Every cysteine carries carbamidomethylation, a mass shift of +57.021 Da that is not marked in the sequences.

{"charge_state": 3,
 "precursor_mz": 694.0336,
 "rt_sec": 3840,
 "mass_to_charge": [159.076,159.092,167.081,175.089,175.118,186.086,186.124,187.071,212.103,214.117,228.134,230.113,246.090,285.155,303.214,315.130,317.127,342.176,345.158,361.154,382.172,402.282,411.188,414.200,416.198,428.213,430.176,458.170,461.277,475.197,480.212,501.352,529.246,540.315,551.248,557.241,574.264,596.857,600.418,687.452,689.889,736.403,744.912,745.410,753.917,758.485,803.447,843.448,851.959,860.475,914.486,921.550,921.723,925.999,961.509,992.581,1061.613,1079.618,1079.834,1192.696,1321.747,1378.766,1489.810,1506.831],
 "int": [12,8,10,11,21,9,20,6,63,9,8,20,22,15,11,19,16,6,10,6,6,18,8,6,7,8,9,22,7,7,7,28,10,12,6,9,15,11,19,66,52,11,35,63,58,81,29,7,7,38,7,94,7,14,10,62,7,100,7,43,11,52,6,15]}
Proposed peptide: ASAMNVQGELSAYASVVVKR
ID confidence: 99%
Other possibilities: none close
PTMs: none
Error: +0.3 ppm
Share of listed intensity explained: 92%
Cleavages seen: 18 of 19
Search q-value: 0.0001
Species: Mus musculus
Precursor neutral mass: 2079.079 Da
Fragment matches: {"y1": 175.118, "y2": 303.214, "y3": 402.282, "y4": 501.352, "y5": 600.418, "y6": 687.452, "y7": 758.485, "y8": 921.550, "y8++": 461.277, "y9": 992.581, "y10": 1079.618, "y10++": 540.315, "y11": 1192.696, "y11++": 596.857, "y12": 1321.747, "y13": 1378.766, "y13++": 689.889, "y14": 1506.831, "y14++": 753.917, "y15++": 803.447, "y16++": 860.475, "y17++": 925.999, "y18++": 961.509, "b2": 159.076, "b3": 230.113, "b4": 361.154, "b5": 475.197, "b6": 574.264, "y10-H2O": 1061.613, "y14-NH3": 1489.810, "y14-H2O++": 744.912, "y14-NH3++": 745.410, "y16-NH3++": 851.959, "b3-H2O": 212.103, "b5-NH3": 458.170, "b6-NH3": 557.241, "int QG": 186.086, "int NV-CO": 186.124, "int GE": 187.071, "int NV": 214.117, "int VQ": 228.134, "int MN": 246.090, "int VQG": 285.155, "int QGE": 315.130, "int AMN": 317.127, "int NVQ": 342.176, "int MNV": 345.158, "int VQGE": 414.200, "int AMNV": 416.198, "int QGEL": 428.213}

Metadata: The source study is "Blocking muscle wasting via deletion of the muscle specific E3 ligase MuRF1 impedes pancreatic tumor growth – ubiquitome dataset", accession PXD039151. Organism: Mus musculus. The study asks whether the muscle-specific E3 ubiquitin ligase MuRF1 is required for muscle wasting caused by pancreatic cancer. Wild-type and MuRF1 knockout mice received orthotopic KPC pancreatic tumor cells or saline (sham), and tibialis anterior muscles were collected over tumor progression. This dataset covers the ubiquitinome, measured on pooled muscle samples per group. Sample conditions: material: tibialis anterior muscle (pooled); extract: diGly (K-ε-GG) ubiquitin remnant peptide enrichment. Digest: trypsin. The fragmentation method was HCD, and the measurements were made on Orbitrap Fusion Lumos.